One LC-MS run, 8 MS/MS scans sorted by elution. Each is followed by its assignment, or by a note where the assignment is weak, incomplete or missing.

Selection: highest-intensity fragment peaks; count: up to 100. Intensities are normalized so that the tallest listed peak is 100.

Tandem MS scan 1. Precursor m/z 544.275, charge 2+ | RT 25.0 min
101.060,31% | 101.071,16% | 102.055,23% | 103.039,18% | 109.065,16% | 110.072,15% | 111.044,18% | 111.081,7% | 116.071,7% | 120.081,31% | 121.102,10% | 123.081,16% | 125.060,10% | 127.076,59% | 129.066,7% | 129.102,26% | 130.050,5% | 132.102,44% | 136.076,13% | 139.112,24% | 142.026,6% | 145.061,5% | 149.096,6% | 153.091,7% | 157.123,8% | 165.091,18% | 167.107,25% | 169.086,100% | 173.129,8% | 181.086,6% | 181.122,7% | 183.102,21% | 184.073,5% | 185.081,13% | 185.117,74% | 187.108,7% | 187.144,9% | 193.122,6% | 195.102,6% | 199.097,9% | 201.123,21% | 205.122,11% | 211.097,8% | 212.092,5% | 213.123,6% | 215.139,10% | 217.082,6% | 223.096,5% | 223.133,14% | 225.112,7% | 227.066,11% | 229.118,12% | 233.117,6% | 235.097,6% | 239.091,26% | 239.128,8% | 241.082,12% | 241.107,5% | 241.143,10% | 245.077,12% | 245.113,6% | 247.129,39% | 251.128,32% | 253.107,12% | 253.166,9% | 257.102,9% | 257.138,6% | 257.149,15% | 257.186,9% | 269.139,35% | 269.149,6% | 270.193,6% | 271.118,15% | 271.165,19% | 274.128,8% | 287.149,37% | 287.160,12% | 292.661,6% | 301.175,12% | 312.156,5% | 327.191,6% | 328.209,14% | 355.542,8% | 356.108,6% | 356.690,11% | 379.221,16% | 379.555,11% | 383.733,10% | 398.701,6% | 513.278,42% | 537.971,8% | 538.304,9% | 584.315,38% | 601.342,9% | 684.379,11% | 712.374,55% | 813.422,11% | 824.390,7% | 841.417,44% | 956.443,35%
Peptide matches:
  IRGADAQEDL - probable, 95%
Mods: none | Monoisotopic mass: 1086.5306 Da | Share of listed intensity explained: 26%
Peak labels:
101.071	immonium Q
102.055	immonium E
132.102	y1
229.118	y2-H2O
247.129	y2
253.166	b2-NH3
270.193	b2
292.661	b6++
356.690	b7++
513.278	b5
584.315	b6
684.379	a7
712.374	b7
813.422	a8
824.390	b8-NH3
841.417	b8
956.443	b9

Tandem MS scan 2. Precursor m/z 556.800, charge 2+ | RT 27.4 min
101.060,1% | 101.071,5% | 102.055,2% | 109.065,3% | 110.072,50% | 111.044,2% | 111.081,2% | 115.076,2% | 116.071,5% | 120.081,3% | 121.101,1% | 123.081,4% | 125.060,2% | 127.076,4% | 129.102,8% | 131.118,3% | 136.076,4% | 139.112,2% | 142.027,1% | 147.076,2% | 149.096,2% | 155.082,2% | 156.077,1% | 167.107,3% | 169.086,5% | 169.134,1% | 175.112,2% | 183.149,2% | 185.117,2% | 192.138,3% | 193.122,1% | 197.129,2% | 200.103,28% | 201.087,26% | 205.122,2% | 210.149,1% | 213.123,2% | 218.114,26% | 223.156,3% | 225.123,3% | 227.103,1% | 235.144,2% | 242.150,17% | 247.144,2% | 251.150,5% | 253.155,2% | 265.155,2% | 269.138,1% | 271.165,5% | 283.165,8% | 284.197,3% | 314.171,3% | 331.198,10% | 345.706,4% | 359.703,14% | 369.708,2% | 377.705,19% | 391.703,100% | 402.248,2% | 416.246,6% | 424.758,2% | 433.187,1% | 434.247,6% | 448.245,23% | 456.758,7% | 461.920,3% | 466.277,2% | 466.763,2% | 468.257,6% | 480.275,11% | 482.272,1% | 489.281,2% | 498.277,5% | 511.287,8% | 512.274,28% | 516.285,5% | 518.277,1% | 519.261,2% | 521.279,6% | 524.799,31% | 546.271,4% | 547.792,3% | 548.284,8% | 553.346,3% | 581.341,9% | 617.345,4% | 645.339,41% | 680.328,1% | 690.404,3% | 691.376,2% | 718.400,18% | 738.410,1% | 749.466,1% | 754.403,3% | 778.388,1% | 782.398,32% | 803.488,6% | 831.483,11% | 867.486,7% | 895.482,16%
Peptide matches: no confident match

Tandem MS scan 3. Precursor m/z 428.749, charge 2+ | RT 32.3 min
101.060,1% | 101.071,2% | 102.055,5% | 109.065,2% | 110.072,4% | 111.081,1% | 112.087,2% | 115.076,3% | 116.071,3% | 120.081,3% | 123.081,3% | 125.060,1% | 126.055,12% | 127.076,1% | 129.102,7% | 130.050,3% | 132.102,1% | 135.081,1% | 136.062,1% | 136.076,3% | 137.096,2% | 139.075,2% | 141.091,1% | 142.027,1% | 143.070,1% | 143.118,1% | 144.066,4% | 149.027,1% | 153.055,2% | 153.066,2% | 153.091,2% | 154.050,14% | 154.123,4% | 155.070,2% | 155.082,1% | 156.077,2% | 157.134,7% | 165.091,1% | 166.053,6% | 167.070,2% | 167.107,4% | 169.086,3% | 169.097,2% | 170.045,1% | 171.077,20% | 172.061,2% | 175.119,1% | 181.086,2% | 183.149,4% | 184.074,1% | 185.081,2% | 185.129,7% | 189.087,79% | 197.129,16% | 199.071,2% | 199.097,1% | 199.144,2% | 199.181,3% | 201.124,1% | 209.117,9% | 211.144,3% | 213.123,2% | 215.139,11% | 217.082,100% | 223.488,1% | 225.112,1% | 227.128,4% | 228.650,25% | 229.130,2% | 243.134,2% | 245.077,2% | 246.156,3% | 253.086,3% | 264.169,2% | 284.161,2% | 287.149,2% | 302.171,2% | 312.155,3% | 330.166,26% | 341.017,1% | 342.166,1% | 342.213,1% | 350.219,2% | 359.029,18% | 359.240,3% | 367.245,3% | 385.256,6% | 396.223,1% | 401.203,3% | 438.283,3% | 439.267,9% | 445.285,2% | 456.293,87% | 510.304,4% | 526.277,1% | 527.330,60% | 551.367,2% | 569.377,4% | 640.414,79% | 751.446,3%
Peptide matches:
  SELAPLRA - probable, 95%
Mods: none | Monoisotopic mass: 855.4814 Da | Share of listed intensity explained: 70%
Peak labels:
102.055	immonium E
112.087	immonium R-NH3
157.134	LA-CO internal
169.097	AP internal
183.149	PL-CO internal
185.129	LA internal
189.087	a2
199.071	b2-H2O
211.144	PL internal
215.139	EL-CO internal
217.082	b2
228.650	y4++
229.130	y2-NH3
243.134	EL internal
246.156	y2
264.169	y5++
302.171	a3
312.155	b3-H2O
330.166	b3
342.213	y3-NH3
359.240	y3
367.245	PLR internal
401.203	b4
438.283	y4-H2O
439.267	y4-NH3
456.293	y4
510.304	y5-NH3
527.330	y5
640.414	y6
751.446	y7-H2O

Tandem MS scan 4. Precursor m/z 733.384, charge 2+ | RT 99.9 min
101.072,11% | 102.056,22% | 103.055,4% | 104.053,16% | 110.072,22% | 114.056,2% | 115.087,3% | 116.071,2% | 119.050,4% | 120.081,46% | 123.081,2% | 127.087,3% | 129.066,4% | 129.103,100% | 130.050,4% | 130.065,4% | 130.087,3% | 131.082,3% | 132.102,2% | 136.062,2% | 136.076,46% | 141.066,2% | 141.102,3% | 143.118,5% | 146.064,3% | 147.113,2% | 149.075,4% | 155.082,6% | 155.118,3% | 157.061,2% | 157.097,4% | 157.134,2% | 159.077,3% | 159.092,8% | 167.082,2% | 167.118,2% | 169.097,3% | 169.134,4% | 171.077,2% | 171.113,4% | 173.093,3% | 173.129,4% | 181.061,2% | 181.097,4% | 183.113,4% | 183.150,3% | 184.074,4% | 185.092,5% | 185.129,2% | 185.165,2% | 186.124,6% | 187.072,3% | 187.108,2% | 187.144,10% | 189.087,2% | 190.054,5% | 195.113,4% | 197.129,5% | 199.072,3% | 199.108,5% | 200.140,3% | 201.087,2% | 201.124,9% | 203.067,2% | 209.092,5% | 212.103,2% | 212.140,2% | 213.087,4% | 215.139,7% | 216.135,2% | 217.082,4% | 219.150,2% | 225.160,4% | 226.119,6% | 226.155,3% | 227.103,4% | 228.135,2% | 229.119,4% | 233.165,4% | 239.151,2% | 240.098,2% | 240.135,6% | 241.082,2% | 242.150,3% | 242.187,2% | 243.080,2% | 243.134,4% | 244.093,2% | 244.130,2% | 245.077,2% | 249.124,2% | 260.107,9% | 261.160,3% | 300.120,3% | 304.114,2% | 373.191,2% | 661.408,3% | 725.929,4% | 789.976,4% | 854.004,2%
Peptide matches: not identified

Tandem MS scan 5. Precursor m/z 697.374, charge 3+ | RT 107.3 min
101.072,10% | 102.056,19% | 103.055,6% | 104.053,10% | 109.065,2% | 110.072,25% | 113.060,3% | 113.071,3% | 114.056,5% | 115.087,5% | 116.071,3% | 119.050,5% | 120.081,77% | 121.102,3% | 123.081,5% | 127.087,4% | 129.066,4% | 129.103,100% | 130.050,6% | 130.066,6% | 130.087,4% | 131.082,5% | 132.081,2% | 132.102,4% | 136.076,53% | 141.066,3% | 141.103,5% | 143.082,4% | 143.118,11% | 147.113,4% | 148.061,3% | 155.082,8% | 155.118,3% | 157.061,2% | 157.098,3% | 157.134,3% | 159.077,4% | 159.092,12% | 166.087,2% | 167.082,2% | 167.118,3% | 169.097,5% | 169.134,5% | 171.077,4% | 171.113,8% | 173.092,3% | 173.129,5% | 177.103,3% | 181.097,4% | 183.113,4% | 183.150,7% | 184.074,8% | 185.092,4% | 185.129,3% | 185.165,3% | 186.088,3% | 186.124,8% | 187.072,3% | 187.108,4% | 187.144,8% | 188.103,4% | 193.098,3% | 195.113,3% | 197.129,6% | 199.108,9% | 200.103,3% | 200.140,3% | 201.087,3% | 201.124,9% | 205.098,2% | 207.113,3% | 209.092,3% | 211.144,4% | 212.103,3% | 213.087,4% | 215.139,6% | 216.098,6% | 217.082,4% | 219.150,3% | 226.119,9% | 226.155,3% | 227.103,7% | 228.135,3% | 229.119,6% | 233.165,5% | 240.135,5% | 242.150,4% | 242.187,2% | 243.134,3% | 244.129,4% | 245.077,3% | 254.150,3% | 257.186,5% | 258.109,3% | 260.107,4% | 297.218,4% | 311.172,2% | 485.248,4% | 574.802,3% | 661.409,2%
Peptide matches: not identified

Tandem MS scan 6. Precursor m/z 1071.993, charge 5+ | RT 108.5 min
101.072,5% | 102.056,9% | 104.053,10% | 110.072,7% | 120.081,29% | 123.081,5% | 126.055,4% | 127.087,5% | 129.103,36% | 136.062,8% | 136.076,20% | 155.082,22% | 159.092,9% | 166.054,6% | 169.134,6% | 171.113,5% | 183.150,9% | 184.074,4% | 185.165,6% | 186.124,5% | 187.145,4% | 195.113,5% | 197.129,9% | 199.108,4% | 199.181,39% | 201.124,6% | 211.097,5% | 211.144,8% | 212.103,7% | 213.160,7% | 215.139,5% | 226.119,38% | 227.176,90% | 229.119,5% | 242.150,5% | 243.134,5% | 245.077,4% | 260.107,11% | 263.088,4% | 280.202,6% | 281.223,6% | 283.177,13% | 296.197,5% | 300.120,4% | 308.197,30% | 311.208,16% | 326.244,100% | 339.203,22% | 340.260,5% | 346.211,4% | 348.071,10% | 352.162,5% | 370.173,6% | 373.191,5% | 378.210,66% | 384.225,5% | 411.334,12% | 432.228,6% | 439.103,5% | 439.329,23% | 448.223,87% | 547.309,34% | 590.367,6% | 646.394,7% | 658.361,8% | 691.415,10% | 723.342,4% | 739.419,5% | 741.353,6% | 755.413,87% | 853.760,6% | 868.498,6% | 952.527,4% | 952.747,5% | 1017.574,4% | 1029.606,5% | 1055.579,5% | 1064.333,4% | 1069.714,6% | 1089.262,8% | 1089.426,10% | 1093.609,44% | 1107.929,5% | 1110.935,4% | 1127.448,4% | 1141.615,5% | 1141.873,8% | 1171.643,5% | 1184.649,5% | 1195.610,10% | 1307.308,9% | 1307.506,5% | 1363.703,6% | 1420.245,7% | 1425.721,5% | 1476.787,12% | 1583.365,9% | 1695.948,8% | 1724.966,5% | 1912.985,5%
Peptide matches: unidentified

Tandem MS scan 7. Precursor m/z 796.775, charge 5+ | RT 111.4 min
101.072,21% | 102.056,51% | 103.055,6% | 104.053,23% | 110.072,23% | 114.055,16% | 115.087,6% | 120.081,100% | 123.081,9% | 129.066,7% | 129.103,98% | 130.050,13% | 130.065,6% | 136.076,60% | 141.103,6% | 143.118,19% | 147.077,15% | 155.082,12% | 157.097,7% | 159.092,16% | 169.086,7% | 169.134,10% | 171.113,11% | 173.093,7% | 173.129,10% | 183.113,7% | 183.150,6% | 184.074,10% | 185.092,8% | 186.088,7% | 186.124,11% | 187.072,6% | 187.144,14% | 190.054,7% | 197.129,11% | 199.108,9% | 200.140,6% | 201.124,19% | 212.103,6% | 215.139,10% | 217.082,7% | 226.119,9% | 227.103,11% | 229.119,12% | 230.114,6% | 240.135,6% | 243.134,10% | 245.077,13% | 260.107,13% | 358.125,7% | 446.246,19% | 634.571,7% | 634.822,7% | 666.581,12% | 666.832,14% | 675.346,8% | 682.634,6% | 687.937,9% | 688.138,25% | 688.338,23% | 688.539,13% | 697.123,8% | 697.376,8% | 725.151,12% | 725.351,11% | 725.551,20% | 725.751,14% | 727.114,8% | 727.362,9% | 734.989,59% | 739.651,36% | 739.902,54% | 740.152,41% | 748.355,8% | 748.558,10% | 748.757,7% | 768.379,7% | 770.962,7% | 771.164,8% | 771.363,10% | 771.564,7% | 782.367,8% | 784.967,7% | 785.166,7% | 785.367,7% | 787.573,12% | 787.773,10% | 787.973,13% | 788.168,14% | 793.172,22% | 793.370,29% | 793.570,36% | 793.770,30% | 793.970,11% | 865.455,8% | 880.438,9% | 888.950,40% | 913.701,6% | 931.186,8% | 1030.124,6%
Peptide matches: none found

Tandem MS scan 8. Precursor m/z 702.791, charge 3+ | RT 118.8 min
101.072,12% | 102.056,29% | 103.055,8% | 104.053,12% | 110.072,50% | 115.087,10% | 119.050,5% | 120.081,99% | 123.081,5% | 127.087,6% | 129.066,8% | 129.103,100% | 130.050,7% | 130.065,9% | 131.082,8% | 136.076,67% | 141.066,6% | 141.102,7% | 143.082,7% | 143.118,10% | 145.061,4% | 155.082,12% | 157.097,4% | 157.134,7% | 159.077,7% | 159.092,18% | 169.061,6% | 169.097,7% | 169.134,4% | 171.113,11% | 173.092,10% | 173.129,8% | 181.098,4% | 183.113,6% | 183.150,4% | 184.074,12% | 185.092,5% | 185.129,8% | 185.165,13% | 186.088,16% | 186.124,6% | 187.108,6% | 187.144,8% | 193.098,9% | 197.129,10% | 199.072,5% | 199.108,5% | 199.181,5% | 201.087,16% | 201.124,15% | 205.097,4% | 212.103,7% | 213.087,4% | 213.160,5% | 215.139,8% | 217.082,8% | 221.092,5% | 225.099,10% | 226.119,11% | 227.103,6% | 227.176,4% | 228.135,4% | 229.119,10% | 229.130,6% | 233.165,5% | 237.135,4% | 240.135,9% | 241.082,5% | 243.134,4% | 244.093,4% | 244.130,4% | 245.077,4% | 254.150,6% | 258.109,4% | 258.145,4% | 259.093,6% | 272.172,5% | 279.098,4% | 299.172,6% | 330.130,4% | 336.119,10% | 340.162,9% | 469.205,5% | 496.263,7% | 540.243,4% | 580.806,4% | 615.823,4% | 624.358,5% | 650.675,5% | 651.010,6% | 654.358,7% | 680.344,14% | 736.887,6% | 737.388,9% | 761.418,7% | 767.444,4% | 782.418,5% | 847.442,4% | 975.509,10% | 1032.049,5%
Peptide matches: no reliable match

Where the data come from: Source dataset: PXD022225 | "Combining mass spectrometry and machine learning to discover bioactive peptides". The sample material stems from Mus musculus. Peptidome map of seven metabolically active mouse tissues (liver, muscle, ileum, brain, pancreas, epididymal and subcutaneous fat) from four diabetes-research mouse groups: leptin receptor-deficient db/db versus db/+ on C57BL/KS, and C57BL/6J on low-fat versus high-fat diet, with 12 animals per group. The data were used to train a machine learning model that ranks candidate bioactive peptides, some of which were then tested for function. The sample: material: brain; strain: C57BL/KS; genotype: Lepr db/+; health: lean control; time: age 15 weeks. Which protease was used? None; the peptides were measured undigested. Frag. method: HCD.